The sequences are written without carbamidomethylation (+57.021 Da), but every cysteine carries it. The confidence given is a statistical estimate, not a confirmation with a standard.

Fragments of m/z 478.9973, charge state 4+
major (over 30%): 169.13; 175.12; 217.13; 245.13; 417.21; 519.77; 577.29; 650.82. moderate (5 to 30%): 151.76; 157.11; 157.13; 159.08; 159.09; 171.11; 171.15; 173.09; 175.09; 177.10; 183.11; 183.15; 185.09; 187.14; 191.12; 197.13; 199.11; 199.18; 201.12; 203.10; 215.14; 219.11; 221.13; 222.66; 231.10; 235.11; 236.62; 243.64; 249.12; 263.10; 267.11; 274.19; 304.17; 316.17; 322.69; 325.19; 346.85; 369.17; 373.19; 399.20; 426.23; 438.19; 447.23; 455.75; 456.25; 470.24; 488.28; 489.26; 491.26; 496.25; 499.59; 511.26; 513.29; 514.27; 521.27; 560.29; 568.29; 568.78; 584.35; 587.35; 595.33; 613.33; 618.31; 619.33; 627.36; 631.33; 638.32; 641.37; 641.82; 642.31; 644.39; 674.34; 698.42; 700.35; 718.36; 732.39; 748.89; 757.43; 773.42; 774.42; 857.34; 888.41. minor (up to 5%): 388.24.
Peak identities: y1 +R 175.12; y3^2+ +IR 222.66; y5 +AE 644.39; y5^2+ 322.69; y6 +E 773.42; y7^2+ +H 455.75; y7^3+ 304.17; y8^2+ +A 491.26; y9^2+ +G 519.77; y9^3+ 346.85; y10^2+ +D 577.29; y11^2+ +F 650.82; y12^2+ +V 700.35; y13^2+ +P 748.89; y13^3+ 499.59; b2 +PF 245.13; b3 +A 316.17; b4 +T 417.21; b5 +P 514.27; b6 +V 613.33; y1-H2O 157.11; y5-NH3 627.36; y7-NH3^2+ 447.23; y9-NH3^2+ 511.26; y10-H2O^2+ 568.29; y10-NH3^2+ 568.78; y11-H2O^2+ 641.82; y11-NH3^2+ 642.31; b4-H2O 399.20; b5-H2O 496.25; a2 217.13; precursor^3+ 638.32; PV-CO internal 169.13; TP-CO internal 171.11; AT internal 173.09; FA-CO internal 191.12; PV internal 197.13; TP internal 199.11; FA internal 219.11; HE internal 267.11
Likeliest peptide: PFATPVFDGAHEAEIRR
ID confidence: 0.99
Mods: none | Calculated monoisotopic mass: 1911.9591 Da | Intensity explained: 66% | Cleavages seen: 13 of 16 | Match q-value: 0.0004 | Source protein: DNA-directed RNA polymerase subunit beta (rpoB, Q1LI20) | Protein positions: 1197-1213 | Cleavage: one end was not made by the enzyme

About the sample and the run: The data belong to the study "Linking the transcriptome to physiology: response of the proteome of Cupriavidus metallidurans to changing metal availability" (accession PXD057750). Origin (species): Cupriavidus metallidurans CH34. Recorded for this sample: medium: Tris-buffered mineral salt medium with sodium gluconate. The protease used was trypsin. Instrument and fragmentation method: Orbitrap Exploris 480, HCD.